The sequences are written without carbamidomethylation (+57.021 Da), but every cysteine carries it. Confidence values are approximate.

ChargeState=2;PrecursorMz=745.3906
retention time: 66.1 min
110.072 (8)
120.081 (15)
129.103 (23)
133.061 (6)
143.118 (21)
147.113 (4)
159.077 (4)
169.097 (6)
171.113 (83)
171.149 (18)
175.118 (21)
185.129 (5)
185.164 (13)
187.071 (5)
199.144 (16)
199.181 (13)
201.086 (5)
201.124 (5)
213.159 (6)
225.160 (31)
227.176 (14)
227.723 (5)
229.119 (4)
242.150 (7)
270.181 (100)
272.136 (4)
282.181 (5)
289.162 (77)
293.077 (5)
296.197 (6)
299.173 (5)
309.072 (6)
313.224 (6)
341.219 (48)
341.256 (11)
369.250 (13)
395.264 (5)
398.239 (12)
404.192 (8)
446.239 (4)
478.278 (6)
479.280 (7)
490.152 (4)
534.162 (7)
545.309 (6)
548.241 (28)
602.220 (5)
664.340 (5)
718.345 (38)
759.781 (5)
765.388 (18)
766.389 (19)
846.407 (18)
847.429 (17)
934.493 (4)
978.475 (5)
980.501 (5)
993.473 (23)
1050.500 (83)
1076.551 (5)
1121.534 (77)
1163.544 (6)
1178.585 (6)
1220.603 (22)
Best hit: VAVVAGFQGLGSDNR
Reliability: 0.99
Modifications: none; Molecular formula: C64H104N20O21; Monoisotopic mass: 1488.7685 Da; Share of listed intensity explained: 68%; Bonds covered: 11 of 14; From protein: Aspartokinase (Pden_0862, A1B0C9); Organism: Paracoccus denitrificans; Precursor neutral mass: 1488.767 Da; Residues whose order the peaks leave open: V1-A2, G9-L10, G11-S12
Identified fragments:
175.118 → y1 +R
289.162 → y2 +N
404.192 → y3 +D
548.241 → y5 +GS
718.345 → y7 +GL
846.407 → y8 +Q
993.473 → y9 +F
1050.500 → y10 +G
1121.534 → y11 +A
1220.603 → y12 +V
171.113 → b2 +VA
270.181 → b3 +V
369.250 → b4 +V
272.136 → y2-17
143.118 → a2
341.256 → a4
171.149 → internal VV-28
199.144 → internal VV
299.173 → internal QGL
341.219 → internal AVVA
446.239 → internal FQGL
120.081 → immonium F

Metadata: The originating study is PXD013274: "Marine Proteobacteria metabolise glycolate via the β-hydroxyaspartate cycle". Biological source: Paracoccus denitrificans PD1222. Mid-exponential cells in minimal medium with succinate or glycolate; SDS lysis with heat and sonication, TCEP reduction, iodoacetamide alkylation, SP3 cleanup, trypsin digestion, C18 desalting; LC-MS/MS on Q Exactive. Experimental condition: strain: PD1222; material: cells; time: mid-exponential phase; extract: SDS lysate, tryptic peptides (SP3). The enzyme used for digestion was trypsin. Note that the instrument was Q Exactive.